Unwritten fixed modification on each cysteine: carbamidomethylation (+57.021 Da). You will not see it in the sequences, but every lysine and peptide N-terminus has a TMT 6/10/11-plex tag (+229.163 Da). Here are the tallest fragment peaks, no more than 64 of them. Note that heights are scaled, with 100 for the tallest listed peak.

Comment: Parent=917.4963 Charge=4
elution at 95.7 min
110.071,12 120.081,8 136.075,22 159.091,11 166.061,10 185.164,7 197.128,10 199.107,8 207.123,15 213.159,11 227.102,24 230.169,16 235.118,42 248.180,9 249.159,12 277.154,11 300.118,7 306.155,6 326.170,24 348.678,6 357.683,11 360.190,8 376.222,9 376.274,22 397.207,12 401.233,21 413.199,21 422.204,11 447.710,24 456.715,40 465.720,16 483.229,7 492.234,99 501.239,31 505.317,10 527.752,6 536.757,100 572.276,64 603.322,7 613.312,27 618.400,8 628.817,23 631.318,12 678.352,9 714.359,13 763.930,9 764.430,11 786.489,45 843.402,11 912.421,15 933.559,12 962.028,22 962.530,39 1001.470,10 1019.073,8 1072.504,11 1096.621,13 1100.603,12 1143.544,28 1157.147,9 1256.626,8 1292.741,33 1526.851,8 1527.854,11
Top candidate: GNPN[Deamidated]TESAAALVIYLPEVAPHPVYFPALEK, 95%
Formula: C166[13C]8H266N36[15N]2O48; Precursor mass error: -5.2 ppm; Bonds covered: 17 of 29; Residues whose order the peaks leave open: G1-N2, P3-N4, S7-A8, V12-L15, P16-A19, P20-H21, P22-V23, P26-A27
Identified fragments:
110.07: immonium H
120.08: immonium F
136.08: immonium Y
230.17: cleaved tag
306.16: internal APH
326.17: internal PEV
360.19: internal PVY
376.22: internal VIY
376.27: y1
397.21: internal PEVA
401.23: b2
505.32: y2
613.31: b4
618.40: y3
631.32: internal PEVAPH
714.36: b5
763.93: y11²⁺
764.43: y11²⁺ M+1
786.49: y5
843.40: b6
912.42: b7-H2O
933.56: y6
962.03: y15²⁺
962.53: y15²⁺ M+1
1001.47: b8
1072.50: b9
1096.62: y7
1143.54: b10
1256.63: b11
1292.74: y9
1526.85: y11
1527.85: y11 M+1

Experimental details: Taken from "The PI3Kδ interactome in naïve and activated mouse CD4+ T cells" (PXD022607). Sample: Mus musculus. Sample conditions: material: CD4+ T cell blasts; extract: streptavidin affinity purification; mixed: p110δ-AviTag vs control pull-down, unstimulated vs TCR-stimulated. Protein digestion was performed with trypsin. The spectra come from Q Exactive Plus, and fragmentation was by HCD.